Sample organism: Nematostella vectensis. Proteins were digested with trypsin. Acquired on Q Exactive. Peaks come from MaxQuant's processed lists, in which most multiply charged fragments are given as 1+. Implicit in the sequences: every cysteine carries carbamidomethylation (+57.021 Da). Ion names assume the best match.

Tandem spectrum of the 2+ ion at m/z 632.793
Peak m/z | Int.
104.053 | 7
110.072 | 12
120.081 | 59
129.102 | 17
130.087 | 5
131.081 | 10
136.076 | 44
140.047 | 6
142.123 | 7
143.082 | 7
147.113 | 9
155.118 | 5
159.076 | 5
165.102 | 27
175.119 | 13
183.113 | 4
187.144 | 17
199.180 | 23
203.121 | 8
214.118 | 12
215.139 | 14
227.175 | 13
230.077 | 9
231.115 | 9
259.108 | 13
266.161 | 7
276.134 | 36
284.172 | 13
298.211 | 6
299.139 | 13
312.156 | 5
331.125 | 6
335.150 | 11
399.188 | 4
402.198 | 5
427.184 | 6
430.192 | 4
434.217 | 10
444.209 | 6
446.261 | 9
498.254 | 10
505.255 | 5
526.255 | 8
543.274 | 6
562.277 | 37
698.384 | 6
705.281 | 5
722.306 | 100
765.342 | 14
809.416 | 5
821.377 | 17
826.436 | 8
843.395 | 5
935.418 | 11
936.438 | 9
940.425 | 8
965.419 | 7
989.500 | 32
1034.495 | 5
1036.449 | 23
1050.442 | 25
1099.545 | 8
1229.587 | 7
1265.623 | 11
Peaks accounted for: 175.119 y1 +R, 335.150 y2 +C, 434.217 y3 +V, 505.255 y4 +A, 562.277 y5 +G, 722.306 y6 +C, 821.377 y7 +V, 935.418 y8 +N, 1050.442 y9 +D, 215.139 b2 +LT, 444.209 b4 +DN, 543.274 b5 +V, 705.281 y6-NH3, 312.156 b3-H2O, 427.184 b4-NH3, 526.255 b5-NH3, 187.144 a2, 331.125 int TDN, 430.192 int TDNV
Top hit: LTDNVCGAVCR (very strong, 99%)
Chemical formula: C49H85N17O18S2
Theoretical neutral mass: 1263.5700 Da
Share of listed intensity explained: 35%
Cleavages seen: 9 of 10
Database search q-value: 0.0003
From protein: Importin N-terminal domain-containing protein (NEMVEDRAFT_v1g248390, A7T0R7)
Protein positions: 984-994
Order not fixed by the main ion series: L1-T2